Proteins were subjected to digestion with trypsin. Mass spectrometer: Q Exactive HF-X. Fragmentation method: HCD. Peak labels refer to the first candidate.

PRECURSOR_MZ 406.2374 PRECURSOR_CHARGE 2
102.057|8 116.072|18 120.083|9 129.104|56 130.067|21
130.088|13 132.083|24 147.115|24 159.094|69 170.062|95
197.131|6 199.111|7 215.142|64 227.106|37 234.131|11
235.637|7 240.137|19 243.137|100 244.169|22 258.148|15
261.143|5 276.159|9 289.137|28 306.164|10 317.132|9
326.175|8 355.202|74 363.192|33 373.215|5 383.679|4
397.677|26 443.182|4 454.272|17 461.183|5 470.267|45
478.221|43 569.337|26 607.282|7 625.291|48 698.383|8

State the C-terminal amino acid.
Proline [P].

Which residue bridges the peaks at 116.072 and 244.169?
The gap is 128.097, which matches lysine (K), residue mass 128.095.

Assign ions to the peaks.
mz,ion
102.06,E immonium
116.07,y1
215.14,a2
235.64,y4 2+
243.14,b2
244.17,y2
326.18,internal EVP
355.20,y3-H2O
373.22,y3
454.27,internal VPEK
470.27,y4
569.34,y5
698.38,y6

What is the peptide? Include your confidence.
  IEVPEKP - 99%